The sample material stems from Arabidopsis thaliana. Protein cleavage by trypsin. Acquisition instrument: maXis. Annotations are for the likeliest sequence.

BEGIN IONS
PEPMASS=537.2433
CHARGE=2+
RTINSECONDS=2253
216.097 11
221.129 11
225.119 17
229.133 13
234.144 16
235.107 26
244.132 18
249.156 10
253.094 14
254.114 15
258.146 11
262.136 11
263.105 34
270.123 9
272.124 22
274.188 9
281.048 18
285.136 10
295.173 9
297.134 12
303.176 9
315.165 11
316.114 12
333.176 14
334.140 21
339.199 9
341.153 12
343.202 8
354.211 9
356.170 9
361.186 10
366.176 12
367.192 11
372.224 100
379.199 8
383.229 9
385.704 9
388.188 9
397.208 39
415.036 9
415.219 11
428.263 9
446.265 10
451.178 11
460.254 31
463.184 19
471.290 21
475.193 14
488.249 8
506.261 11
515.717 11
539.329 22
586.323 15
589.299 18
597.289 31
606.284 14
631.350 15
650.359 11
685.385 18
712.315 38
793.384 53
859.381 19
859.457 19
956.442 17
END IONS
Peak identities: 234.144 [y2 +SK]; 397.208 [y3 +Y]; 597.289 [y5 +AE]; 712.315 [y6 +D]; 859.381 [y7 +F]; 379.199 [y3-H2O]
Suggested sequence: DVFDAEYSK - fairly high, 90%
Modified residues: none | Elemental formula: C48H68N10O18 | Bonds covered: 5 of 8